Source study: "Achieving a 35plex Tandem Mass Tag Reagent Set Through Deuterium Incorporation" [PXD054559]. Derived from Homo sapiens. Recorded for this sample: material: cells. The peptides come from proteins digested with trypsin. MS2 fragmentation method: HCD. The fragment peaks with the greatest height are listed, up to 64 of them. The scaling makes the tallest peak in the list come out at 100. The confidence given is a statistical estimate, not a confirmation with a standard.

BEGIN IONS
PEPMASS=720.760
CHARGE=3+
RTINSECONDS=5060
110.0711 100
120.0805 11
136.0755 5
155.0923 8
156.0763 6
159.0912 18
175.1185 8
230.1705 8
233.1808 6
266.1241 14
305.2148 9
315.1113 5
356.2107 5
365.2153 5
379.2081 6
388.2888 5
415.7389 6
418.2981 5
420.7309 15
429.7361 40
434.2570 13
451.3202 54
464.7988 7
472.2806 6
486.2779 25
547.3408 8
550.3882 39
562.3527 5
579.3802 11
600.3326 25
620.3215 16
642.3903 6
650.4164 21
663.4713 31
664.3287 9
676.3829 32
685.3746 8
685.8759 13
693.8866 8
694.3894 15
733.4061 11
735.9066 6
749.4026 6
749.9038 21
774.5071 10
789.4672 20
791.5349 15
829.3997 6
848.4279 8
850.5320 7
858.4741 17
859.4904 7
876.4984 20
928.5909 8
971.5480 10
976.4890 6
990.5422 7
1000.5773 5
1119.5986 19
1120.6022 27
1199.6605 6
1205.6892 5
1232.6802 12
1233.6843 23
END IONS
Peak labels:
451.3202  y(1) +K(+304.21)
550.3882  y(2) +V
663.4713  y(3) +I
791.5349  y(4) +Q
928.5909  y(5) +H
464.7988  y(5)++
434.2570  b(1) +(+304.21)-E
547.3408  b(2) +L
676.3829  b(3) +E
789.4672  b(4) +I
876.4984  b(5) +S
1119.5986  b(7) +WG
1232.6802  b(8) +L
685.3746  b(9)++ +H
749.4026  b(10)++ +Q
774.5071  y(4)-NH3
266.1241  int. HQ
379.2081  int. LHQ
110.0711  imm. H
159.0912  imm. W
305.2148  intact tag
685.8759  b(9)++ iso1
Matches: {"(+304.21)-ELEISWGLHQIVK(+304.21)": 0.99}
Mods: a TMTpro tag on the N-terminus and a TMTpro tag on K13; Elemental formula: C88[13C]14H164N20[15N]4O26; Calculated monoisotopic mass: 2159.2600 Da; Cleavages seen: 11 of 12; Protein: N-terminal kinase-like protein (SCYL1, Q96KG9); Location: 114-126; Species: Homo sapiens; Order not fixed by the main ion series: W6-G7